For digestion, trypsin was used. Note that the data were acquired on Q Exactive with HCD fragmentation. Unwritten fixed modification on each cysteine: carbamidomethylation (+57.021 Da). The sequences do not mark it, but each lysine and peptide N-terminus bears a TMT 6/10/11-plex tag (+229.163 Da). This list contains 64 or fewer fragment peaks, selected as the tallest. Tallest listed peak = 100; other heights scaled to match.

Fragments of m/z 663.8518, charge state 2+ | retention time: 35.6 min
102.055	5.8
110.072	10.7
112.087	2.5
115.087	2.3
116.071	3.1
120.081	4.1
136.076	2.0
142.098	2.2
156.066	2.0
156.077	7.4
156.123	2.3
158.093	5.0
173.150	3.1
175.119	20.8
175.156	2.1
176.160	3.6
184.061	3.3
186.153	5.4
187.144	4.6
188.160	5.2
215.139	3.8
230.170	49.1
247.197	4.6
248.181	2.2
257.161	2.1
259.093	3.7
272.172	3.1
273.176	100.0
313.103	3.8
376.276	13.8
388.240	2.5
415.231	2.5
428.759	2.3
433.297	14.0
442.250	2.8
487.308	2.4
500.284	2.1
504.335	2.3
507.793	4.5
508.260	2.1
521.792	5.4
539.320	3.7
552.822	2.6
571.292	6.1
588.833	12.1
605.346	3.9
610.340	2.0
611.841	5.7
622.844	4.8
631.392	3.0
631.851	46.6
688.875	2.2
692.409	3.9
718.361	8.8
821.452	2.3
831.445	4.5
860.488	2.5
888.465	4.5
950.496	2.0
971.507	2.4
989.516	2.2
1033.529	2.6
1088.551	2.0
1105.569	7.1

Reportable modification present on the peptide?
Yes, list oxidation on M1.

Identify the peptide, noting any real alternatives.
- M[Oxidation]EEFIGTVR (prob. 98%)

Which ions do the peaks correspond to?
273.176: y5++ | 230.170: whole tag | 631.851: prec-CH4SO++ | 175.119: y1 | 718.361: b4-CH4SO | 571.292: b3-CH4SO | 102.055: imm(E) | 158.093: y1-NH3 | 888.465: b6-CH4SO | 831.445: b5-CH4SO | 120.081: imm(F) | 692.409: y6 | 442.250: b2-CH4SO | 415.231: y4-NH3 | 112.087: imm(R-NH3) | 821.452: y7 | 989.516: b7-CH4SO | 257.161: y2-NH3 | 950.496: y8

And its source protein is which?
Son of sevenless homolog 1 (Sos1, Q62245), residues 714 to 722; number of other genes with the same peptide: 1.

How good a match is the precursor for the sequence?
Error in ppm: +2.9 (calculated m/z 663.8499).

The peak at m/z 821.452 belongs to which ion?
m/z 821.452 represents y7, namely the last 7 residues (EFIGTVR), charge 1+.

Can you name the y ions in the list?
y1, y5, y6, y7 and y8.